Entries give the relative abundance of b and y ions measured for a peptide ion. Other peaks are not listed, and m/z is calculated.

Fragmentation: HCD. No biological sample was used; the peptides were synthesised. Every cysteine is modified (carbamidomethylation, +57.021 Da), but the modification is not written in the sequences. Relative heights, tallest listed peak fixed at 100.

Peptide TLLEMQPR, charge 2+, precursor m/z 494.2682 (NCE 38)
175.119	27	y1
215.139	39	b2
272.172	15	y2
400.230	6	y3
531.271	45	y4
660.313	55	y5
773.397	100	y6
886.482	2	y7

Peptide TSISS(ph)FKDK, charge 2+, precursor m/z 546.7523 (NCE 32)
147.113	34	y1
189.087	100	b2
262.140	25	y2
302.171	5	b3
389.203	4	b4
390.235	13	y3
396.170	4	y6++
452.712	30	y7++
496.228	28	y8++
537.303	24	y4
704.302	14	y5
791.333	49	y6
904.418	45	y7
946.392	7	b8
991.450	11	y8

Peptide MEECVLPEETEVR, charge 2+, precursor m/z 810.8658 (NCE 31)
175.119	3	y1
261.090	14	b2
274.187	4	y2
390.133	9	b3
430.211	2	y7++
504.278	3	y4
550.164	7	b4
633.320	4	y5
649.232	7	b5
859.416	100	y7
972.500	40	y8
1071.568	13	y9
1231.599	9	y10
1360.641	5	y11

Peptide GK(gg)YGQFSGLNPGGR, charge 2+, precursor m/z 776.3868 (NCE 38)
175.119	18	y1
232.140	4	y2
289.162	5	y3
300.167	25	b2
386.215	100	y4
463.230	24	b3
500.258	30	y5
520.251	2	b4
613.342	8	y6
648.310	3	b5
670.363	40	y7
757.395	68	y8
904.464	78	y9
1032.522	19	y10
1089.544	90	y11
1252.607	92	y12

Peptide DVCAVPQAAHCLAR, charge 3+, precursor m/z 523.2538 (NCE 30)
175.119	3	y1
215.103	9	b2
328.668	1	y5++
375.133	6	b3
463.735	3	y8++
512.261	100	y9++
519.271	4	y4
561.795	16	y10++
597.314	6	y11++
656.330	8	y5
677.329	9	y12++
727.367	7	y6
798.404	15	y7
926.463	4	y8
1023.515	26	y9

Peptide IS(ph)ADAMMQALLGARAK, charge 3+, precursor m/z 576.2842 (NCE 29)
218.150	9	y2
308.200	14	y6++
364.742	12	y7++
374.251	10	y3
464.290	9	y9++
502.310	100	y5
529.811	27	y10++
595.331	30	y11++
615.394	90	y6
630.849	16	y12++
688.363	14	y13++
723.881	19	y14++
728.478	50	y7
799.515	44	y8
927.573	14	y9
1058.614	24	y10
1189.654	11	y11

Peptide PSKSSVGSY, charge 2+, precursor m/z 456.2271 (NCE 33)
182.081	100	y1
185.092	8	b2
244.129	3	b5++
269.113	36	y2
313.187	16	b3
326.135	5	y3
365.690	4	b8++
487.251	6	b5
586.320	8	b6
599.267	2	y6
643.341	10	b7
727.362	7	y7
730.373	14	b8
814.394	25	y8

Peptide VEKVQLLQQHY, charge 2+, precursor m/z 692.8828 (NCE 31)
182.081	14	y1
229.118	34	b2
319.140	100	y2
357.213	44	b3
447.199	23	y3
456.282	76	b4
575.257	28	y4
578.827	70	y9++
584.340	15	b5
602.346	15	b10++
643.349	21	y10++
688.341	48	y5
697.424	13	b6
801.425	43	y6
810.508	11	b7
929.484	45	y7
938.567	5	b8
1028.552	53	y8
1066.625	7	b9
1156.647	18	y9
1285.690	3	y10

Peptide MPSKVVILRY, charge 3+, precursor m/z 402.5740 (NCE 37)
182.081	2	y1
229.101	2	b2
316.133	2	b3
338.182	15	y2
444.228	4	b4
445.795	4	y7++
451.266	58	y3
489.311	2	y8++
537.837	2	y9++
543.296	3	b5
564.350	74	y4
663.419	100	y5
762.487	76	y6
890.582	17	y7
977.614	31	y8

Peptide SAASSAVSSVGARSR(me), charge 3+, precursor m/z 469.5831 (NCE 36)
159.076	77	b2
189.135	9	y1
230.114	15	b3
280.667	2	y5++
317.146	8	b4
330.201	4	y6++
373.717	9	y7++
417.233	42	y8++
466.767	37	y9++
502.286	37	y10++
503.305	1	y4
545.802	65	y11++
560.326	7	y5
589.318	100	y12++
624.836	100	y13++
659.395	2	y6
660.355	8	y14++
746.427	5	y7
833.459	14	y8
932.527	3	y9

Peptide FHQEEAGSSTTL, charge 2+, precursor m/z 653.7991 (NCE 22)
132.102	10	y1
233.150	100	y2
285.135	12	b2
334.197	20	y3
413.193	5	b3
421.229	12	y4
443.688	10	b8++
487.204	7	b9++
508.261	5	y5
537.728	12	b10++
542.236	7	b4
588.252	39	b11++
671.278	22	b5
742.315	29	b6
765.362	2	y8
799.337	17	b7
886.369	32	b8
973.401	27	b9
1074.449	56	b10
1175.496	10	b11

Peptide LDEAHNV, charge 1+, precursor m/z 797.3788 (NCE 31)
229.118	20	b2
232.129	15	y2
358.161	17	b3
369.188	100	y3
429.198	12	b4
440.225	19	y4
566.257	74	b5
569.268	14	y5
680.300	44	b6
684.295	6	y6

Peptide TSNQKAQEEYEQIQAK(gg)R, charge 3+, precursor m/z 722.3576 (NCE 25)
175.119	11	y1
189.087	6	b2
308.680	5	y4++
365.222	10	y5++
417.257	16	y2
488.294	48	y3
508.736	18	b9++
575.304	13	y8++
590.267	15	b10++
616.353	100	y4
654.789	28	b11++
704.347	13	y10++
718.818	54	b12++
729.437	58	y5
758.379	11	b7
775.360	16	b13++
839.389	6	b14++
857.495	44	y6
874.908	7	b15++
887.422	17	b8
986.538	19	y7
988.993	6	y15++
1016.464	36	b9
1149.601	6	y8
1179.528	11	b10
1308.570	15	b11
1436.629	8	b12